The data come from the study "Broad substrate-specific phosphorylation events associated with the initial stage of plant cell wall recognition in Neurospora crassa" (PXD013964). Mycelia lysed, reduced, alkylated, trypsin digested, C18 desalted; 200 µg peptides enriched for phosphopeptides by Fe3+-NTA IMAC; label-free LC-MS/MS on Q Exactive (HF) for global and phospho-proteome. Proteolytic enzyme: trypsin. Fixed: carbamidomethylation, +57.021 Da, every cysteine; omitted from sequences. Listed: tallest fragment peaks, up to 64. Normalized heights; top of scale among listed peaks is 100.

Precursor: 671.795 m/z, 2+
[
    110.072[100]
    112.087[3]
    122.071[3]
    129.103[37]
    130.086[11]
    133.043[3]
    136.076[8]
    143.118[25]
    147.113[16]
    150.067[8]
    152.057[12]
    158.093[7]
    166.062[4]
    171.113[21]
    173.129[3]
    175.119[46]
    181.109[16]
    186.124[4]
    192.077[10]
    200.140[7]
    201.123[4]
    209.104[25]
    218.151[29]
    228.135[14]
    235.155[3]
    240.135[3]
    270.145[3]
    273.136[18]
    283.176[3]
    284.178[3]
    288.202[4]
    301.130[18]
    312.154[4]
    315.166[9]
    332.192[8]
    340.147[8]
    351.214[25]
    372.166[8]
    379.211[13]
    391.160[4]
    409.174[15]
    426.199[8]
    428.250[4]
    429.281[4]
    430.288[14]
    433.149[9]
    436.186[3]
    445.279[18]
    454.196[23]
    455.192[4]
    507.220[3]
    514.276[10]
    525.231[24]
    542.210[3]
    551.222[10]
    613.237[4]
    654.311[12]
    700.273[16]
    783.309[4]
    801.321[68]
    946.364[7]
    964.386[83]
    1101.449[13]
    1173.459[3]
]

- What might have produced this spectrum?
  #1 GLAHYTSYCDR, 99%

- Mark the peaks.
  y1 +R at 175.119, y4 +YCD at 613.237, y5 +S at 700.273, y6 +T at 801.321, y7 +Y at 964.386, y8 +H at 1101.449, y8++ at 551.222, b2 +GL at 171.113, b4 +AH at 379.211, y1-NH3 at 158.093, y3-NH3 at 433.149, y6-H2O at 783.309, y7-H2O at 946.364, a2 at 143.118, a4 at 351.214, int AH-CO at 181.109, int AH at 209.104, int HY-CO at 273.136, int HY at 301.130, int AHY at 372.166, Imm-H at 110.072, Imm-R-NH3 at 112.087, Imm-C(cam) at 133.043, Imm-Y at 136.076

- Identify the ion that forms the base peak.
  The peak at m/z 110.072 is assigned to Imm-H, which represents the immonium ion of histidine.

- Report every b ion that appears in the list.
  b2 and b4.

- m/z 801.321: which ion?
  The identity of the m/z 801.321 peak is y6: the last 6 residues (TSYCDR), charge 1+.

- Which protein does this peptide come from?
  DUF1688-domain-containing protein (NCU01240, V5IMX0), residues 443 to 453.